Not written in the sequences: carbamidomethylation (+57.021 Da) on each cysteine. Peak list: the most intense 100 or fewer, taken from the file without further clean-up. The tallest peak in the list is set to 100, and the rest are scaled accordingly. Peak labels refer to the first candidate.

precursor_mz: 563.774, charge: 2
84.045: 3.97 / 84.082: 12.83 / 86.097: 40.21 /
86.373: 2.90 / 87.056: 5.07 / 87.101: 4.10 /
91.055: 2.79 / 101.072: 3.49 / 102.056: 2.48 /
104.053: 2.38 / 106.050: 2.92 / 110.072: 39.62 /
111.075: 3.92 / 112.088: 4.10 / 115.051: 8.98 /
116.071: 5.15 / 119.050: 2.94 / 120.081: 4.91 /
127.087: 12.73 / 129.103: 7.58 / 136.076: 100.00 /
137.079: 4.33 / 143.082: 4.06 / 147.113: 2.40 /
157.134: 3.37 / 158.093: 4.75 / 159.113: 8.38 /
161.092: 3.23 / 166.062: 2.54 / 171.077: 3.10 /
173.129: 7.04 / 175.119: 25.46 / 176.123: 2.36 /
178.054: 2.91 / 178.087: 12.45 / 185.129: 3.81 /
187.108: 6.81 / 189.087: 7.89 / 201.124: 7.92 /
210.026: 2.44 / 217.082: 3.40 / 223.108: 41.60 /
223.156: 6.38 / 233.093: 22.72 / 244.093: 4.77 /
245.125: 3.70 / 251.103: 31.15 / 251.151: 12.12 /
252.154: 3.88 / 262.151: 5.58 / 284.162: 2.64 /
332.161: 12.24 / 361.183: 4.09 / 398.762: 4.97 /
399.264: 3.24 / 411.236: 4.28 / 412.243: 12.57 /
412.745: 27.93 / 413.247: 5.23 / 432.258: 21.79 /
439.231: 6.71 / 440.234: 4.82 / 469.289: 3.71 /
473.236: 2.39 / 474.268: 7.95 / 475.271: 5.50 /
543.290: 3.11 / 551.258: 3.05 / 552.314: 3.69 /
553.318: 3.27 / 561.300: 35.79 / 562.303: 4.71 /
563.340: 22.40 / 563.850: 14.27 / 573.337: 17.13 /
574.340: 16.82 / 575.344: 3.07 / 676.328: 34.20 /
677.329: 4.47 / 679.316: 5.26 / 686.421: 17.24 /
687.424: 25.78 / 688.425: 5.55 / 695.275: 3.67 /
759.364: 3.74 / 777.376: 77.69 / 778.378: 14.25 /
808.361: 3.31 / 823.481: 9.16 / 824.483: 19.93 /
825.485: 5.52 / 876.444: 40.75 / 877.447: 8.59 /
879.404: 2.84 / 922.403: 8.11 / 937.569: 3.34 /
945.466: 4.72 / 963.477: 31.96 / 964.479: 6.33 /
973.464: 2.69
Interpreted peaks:
| m/z | ion |
|---|---|
| 175.119 | y1 +R |
| 262.151 | y2 +S |
| 432.258 | y4 +GL |
| 561.300 | y5 +E |
| 676.328 | y6 +D |
| 777.376 | y7 +T |
| 876.444 | y8 +V |
| 963.477 | y9 +S |
| 251.103 | b2 +YS |
| 158.093 | y1-NH3 |
| 245.125 | y2-NH3 |
| 543.290 | y5-H2O |
| 759.364 | y7-H2O |
| 945.466 | y9-H2O |
| 473.236 | y9-H2O^2+ |
| 233.093 | b2-H2O |
| 332.161 | b3-H2O |
| 223.108 | a2 |
| 159.113 | SV-CO internal |
| 173.129 | VT-CO internal |
| 187.108 | SV internal |
| 189.087 | TD-CO internal |
| 201.124 | VT internal |
| 217.082 | TD internal |
| 84.045 | immonium E-H2O |
| 86.097 | immonium L/I |
| 102.056 | immonium E |
| 112.088 | immonium R-NH3 |
| 136.076 | immonium Y |
| 87.101 | immonium L/I isotope |
| 137.079 | immonium Y isotope |
| 176.123 | y1 isotope |
| 562.303 | y5 isotope |
| 677.329 | y6 isotope |
| 778.378 | y7 isotope |
| 877.447 | y8 isotope |
| 964.479 | y9 isotope |
Proposed peptide: YSVTDEGLSR, 99%
Modified residues: none
Calculated mass: 1125.5302 Da
Intensity explained: 58%
Backbone bonds with an ion: 8 of 9
Neutral mass: 1125.533 Da

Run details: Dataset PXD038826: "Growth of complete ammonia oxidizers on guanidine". The biological material was derived from Candidatus Nitrospira inopinata. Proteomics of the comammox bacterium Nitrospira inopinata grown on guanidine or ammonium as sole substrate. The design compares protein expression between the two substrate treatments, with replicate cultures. The enzyme used for digestion was trypsin. Instrument: Q Exactive HF; fragmentation: HCD.